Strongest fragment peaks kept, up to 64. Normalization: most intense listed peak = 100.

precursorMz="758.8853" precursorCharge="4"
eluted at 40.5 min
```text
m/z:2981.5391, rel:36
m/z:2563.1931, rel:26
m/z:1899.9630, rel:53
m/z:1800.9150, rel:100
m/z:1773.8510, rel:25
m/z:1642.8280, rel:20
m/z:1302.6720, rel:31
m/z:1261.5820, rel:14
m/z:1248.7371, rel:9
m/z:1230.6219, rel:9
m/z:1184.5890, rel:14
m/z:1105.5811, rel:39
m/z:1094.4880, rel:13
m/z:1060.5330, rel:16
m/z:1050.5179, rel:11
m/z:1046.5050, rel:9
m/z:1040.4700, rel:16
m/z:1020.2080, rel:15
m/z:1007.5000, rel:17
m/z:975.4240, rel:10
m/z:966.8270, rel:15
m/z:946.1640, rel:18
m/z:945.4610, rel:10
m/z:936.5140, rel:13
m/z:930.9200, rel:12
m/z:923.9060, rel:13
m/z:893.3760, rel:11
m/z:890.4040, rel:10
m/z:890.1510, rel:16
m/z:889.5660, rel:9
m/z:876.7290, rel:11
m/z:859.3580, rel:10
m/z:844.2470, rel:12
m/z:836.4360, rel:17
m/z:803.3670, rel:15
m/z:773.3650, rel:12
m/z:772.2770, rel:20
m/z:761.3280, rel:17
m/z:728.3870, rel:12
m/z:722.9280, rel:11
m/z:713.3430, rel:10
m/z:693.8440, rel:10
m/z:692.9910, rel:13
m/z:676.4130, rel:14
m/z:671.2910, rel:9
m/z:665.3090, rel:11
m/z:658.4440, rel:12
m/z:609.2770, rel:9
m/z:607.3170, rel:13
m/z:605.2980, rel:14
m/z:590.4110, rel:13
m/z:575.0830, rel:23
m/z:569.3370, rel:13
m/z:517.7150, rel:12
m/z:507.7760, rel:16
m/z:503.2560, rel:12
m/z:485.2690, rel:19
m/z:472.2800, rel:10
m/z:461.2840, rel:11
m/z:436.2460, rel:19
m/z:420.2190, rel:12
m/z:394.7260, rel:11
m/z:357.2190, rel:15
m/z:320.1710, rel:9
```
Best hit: unknown

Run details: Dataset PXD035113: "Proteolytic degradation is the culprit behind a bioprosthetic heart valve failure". Sample: Homo sapiens. The study asks which factors drive structural valve deterioration of bioprosthetic heart valves fixed with ethylene glycol diglycidyl ether (EGDE) instead of glutaraldehyde. Proteomes of EGDE-treated bioprosthetic valves explanted because of structural valve deterioration were compared with native aortic valves excised for calcific aortic valve disease. The protease used was trypsin. Measured on maXis.